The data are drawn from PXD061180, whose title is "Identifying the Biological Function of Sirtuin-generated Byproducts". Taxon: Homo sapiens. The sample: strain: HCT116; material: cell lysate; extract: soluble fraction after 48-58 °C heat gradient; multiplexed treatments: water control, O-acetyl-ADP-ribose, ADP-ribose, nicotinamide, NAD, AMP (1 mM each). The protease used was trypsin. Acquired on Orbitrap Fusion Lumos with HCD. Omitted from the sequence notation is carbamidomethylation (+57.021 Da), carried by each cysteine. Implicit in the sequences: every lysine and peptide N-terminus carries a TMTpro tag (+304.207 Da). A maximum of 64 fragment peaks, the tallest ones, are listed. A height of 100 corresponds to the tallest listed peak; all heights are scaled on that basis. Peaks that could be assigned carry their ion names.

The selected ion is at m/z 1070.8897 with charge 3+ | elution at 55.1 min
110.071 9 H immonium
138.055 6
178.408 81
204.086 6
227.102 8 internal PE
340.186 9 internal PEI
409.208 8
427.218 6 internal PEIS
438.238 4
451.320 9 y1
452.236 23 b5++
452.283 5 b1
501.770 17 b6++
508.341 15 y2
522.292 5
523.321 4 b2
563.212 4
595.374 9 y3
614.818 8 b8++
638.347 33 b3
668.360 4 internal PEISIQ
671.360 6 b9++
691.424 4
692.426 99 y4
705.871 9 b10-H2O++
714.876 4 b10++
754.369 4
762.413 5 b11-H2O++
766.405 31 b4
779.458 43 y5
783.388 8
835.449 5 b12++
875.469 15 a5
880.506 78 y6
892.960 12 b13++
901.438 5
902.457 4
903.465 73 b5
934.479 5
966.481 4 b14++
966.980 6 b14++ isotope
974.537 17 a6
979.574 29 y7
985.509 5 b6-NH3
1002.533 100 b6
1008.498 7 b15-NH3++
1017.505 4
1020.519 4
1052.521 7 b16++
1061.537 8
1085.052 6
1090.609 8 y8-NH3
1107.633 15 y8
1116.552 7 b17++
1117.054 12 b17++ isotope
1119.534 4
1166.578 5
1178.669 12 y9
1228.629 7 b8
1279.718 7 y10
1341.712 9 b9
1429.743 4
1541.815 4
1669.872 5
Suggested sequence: FADQHVPEISIQDM[+15.9949]TAQVTSPSGK
How sure: 0.99
Alternative assignments: none in contention
Precursor error: -1.6 ppm
Matched intensity: 81%
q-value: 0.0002
Source protein: Isoform 3 of Filamin-A (FLNA, P21333-3)
Residues: 2120-2143
Organism: Homo sapiens
Measured neutral mass: 3209.647 Da
Order not fixed by the main ion series: P7-E8, I11-Q12